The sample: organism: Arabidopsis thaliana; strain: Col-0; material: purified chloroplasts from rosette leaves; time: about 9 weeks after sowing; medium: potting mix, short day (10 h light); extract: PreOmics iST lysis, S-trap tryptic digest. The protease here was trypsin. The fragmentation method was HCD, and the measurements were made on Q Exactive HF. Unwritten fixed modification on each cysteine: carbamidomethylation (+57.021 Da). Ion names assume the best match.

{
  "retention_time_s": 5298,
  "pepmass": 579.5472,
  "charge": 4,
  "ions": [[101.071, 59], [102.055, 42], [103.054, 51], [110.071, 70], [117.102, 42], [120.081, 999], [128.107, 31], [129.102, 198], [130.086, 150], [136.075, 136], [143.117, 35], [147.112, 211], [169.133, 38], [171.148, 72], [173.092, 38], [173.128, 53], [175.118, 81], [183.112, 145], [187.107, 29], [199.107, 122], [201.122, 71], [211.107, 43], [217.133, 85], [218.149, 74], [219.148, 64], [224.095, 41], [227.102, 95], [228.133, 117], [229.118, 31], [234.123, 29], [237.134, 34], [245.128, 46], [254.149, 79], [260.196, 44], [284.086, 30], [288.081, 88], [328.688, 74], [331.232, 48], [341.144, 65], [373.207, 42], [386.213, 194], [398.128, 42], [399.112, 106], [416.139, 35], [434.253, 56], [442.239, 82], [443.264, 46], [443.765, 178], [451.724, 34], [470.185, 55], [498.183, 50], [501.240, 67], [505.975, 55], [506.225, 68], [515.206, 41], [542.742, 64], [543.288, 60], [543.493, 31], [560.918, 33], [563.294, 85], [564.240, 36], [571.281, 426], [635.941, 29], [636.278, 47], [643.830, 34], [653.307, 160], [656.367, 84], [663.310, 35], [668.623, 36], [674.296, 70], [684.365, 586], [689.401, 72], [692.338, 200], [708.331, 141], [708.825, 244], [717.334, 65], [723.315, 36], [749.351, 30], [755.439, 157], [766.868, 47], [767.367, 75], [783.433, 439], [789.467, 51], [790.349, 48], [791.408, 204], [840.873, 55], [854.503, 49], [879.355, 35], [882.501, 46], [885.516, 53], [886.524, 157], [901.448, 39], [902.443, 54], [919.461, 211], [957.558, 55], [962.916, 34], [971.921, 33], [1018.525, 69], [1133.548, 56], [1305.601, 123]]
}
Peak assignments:
imm. Q	101.071
imm. E	102.055
y(1)-H2O	129.102
y(1)-NH3	130.086
y(1)	147.112
int(GDD)	288.081
int(QGDD)	416.139
y(3)	434.253
b(4)	442.239
y(7)-NH3^2	451.724
a(5)	543.288
y(4)	563.294
b(5)	571.281
y(11)^2	653.307
a(6)	656.367
b(6)	684.365
y(5)	692.338
y(12)-H2O^2	708.331
y(12)-NH3^2	708.825
y(12)^2	717.334
a(7)	755.439
y(13)^2	766.868
y(13)^2+i	767.367
b(7)	783.433
y(6)	791.408
a(8)	854.503
b(8)	882.501
y(7)-H2O	901.448
y(7)-NH3	902.443
y(7)	919.461
y(8)	1018.525
y(9)	1133.548
y(11)	1305.601
Best candidate: GRLDEIVVQGDDVQVEEMRK
Match probability: 99%
Lower-ranked matches: n/a
Explained intensity: 48%; Backbone bonds with an ion: 14 of 19; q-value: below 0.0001; Measured neutral mass: 2314.160 Da; Stretches of unproven order: G1-D4, G10-D11, M18-R19